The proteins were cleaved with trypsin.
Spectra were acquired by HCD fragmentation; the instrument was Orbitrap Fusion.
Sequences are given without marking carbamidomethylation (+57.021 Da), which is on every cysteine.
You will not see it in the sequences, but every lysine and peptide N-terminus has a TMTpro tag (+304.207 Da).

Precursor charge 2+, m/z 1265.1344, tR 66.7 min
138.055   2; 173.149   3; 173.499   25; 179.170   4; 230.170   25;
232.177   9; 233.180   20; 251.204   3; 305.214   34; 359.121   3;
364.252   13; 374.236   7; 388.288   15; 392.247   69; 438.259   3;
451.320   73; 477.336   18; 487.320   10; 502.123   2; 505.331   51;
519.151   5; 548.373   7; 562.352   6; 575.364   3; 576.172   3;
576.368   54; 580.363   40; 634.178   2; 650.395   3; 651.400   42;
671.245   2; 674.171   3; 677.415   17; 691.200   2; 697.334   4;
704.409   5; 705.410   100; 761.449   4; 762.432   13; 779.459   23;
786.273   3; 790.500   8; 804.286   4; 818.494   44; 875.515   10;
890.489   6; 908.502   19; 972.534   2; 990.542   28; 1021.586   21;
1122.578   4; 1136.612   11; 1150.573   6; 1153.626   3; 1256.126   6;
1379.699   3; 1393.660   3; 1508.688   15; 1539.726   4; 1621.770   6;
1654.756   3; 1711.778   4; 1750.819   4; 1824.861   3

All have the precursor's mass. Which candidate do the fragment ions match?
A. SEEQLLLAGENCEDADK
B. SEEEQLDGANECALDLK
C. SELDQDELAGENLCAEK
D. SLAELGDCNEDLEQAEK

Answer: D (SLAELGDCNEDLEQAEK). Number of matched b and y ions: 2 for A, 2 for B, 4 for C and 24 for D.

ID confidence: firm
Fragment annotation: 451.320 y1, 580.363 y2, 651.400 y3, 779.459 y4, 908.502 y5, 1021.586 y6, 1136.612 y7, 1379.699 y9, 1539.726 y10, 1654.756 y11, 1711.778 y12, 1824.861 y13, 392.247 b1, 505.331 b2, 576.368 b3, 705.410 b4, 818.494 b5, 875.515 b6, 990.542 b7, 1150.573 b8, 1393.660 b10, 1508.688 b11, 1621.770 b12, 1750.819 b13, 562.352 y2-H2O, 761.449 y4-H2O, 762.432 y4-NH3, 890.489 y5-H2O, 487.320 b2-H2O, 972.534 b7-H2O, 364.252 a1, 477.336 a2, 548.373 a3, 677.415 a4, 790.500 a5, 1122.578 a8, 1256.126 p-H2O++, 359.121 internal-NED, 519.151 internal-DCNE, 305.214 cleaved tag